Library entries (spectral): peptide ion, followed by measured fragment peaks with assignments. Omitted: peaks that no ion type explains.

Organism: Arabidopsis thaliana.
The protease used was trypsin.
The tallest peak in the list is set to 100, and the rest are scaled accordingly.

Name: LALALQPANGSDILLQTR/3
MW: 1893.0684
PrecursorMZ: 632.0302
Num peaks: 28
157.133 21 a2
175.118 21 y1
185.128 48 b2
201.123 14 internal-DI-CO
229.118 13 internal-DI
242.149 16 internal-LQ
256.165 12 internal-ALA
276.167 18 y2
283.141 21 internal-PAN
298.212 36 b3
313.187 11 internal-ALQ
369.249 42 b4
404.224 51 y3
426.270 11 internal-LALQ
482.331 21 b5
517.308 100 y4
542.220 42 internal-PANGSD
610.391 42 b6
630.392 99 y5
642.846 29 y12²⁺
743.475 31 y6
858.500 30 y7
945.532 13 y8
1002.554 26 y9
1116.596 35 y10
1151.597 20 b12
1267.663 11 y12-NH3
1284.686 21 y12
How sure: 0.99

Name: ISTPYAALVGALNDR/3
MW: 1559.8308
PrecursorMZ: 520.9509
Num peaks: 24
173.128 3 a2
175.118 9 y1
201.123 3 b2
233.128 3 internal-PY-CO
261.123 3 internal-PY
332.160 7 internal-PYA
403.197 8 internal-PYAA
404.189 12 y3
516.281 7 internal-PYAAL
517.273 15 y4
588.309 14 y5
615.318 3 b6-H2O
628.303 3 y6-NH3
630.345 3 y12²⁺
633.323 3 b6
645.331 100 y6
686.350 14 b7-H2O
704.361 9 b7
744.399 26 y7
799.434 3 b8-H2O
817.445 4 b8
857.484 5 y8
928.519 2 y9
999.559 4 y10
How sure: 0.99

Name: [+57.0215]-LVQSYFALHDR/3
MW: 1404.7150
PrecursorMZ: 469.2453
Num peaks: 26
175.118 34 y1
188.102 8 internal-QS-CO
198.087 16 internal-QS-H2O
214.105 9 y3²⁺
216.097 13 internal-QS
228.134 13 internal-VQ
242.186 100 a2
270.181 19 b2
290.145 16 y2
306.165 6 y5²⁺
379.701 14 y6²⁺
410.181 7 y3-NH3
427.205 55 y3
461.232 10 y7²⁺
467.262 9 b4-H2O
504.748 13 y8²⁺
540.288 51 y4
559.773 53 y9-H2O²⁺
560.268 74 y9-NH3²⁺
568.776 13 y9²⁺
611.326 73 y5
618.314 7 y10²⁺
618.813 8 y10²⁺ M+1
758.395 57 y6
921.458 39 y7
1008.489 50 y8
How sure: 0.85